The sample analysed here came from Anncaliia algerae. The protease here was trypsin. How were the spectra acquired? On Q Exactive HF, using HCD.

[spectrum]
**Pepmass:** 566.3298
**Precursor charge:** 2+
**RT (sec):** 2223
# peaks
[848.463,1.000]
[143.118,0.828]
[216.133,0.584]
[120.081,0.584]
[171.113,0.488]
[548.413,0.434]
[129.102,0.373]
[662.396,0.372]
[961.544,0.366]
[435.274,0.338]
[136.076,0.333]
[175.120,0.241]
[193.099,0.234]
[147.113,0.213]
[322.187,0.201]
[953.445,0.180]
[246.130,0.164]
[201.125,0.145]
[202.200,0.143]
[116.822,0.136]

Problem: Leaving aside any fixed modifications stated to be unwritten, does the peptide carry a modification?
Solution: No, none to report.

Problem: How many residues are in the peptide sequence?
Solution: 10 residues long.

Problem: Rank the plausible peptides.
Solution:
* GLLGENILFR (prob. 99%)

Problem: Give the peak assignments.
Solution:
* 120.081 = immonium F
* 143.118 = a2
* 171.113 = b2
* 175.120 = y1
* 322.187 = y2
* 435.274 = y3
* 662.396 = y5
* 848.463 = y7
* 961.544 = y8

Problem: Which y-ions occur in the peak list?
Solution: y1, y2, y3, y5, y7 and y8.

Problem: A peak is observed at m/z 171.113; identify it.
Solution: The identity of the m/z 171.113 peak is b2: the first 2 residues (GL), charge 1+.